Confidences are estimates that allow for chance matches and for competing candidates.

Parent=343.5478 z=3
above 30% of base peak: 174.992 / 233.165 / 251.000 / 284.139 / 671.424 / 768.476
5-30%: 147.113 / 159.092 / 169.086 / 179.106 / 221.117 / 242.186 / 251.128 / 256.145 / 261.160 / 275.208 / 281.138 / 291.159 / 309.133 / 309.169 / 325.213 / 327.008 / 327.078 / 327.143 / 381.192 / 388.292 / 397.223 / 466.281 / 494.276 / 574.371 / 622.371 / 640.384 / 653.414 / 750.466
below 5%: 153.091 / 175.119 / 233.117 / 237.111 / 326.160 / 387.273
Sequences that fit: {"FIPPWLKK": "very high"}
Mass error: -0.3 ppm
Matched intensity: 60%
Bond coverage: 6 of 7
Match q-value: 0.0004
Protein: Band 4.1-like protein 2 (Epb41l2, O70318)
Location: 76-83
Organism: Mus musculus
Precursor neutral mass: 1027.622 Da
Fragment assignments:
147.113  y1
275.208  y2
388.292  y3
574.371  y4
671.424  y5
768.476  y6
261.160  b2
233.165  a2
242.186  internal-LK
256.145  internal-PW-28
284.139  internal-PW
381.192  internal-PPW
397.223  internal-PWL
494.276  internal-IPPW
622.371  internal-PPWLK
159.092  Imm-W

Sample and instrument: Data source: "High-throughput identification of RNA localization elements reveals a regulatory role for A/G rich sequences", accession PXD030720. The sample derives from Mus musculus. Desthiobiotinylated in vitro transcribed RNA probes on streptavidin beads incubated with differentiated CAD or N2a cell lysate; eluates TCA-precipitated, microwave-assisted trypsin digestion; nanoAcquity UPLC with Q Exactive, HCD; MaxQuant label-free. Sample conditions: material: RNA pull-down eluate from differentiated neuronal cell lysate; extract: desthiobiotinylated RNA affinity purification. Enzyme used for proteolysis: trypsin. These spectra were measured on Q Exactive HF. Fragment peaks have been charge-reduced to 1+ wherever their charge could be determined.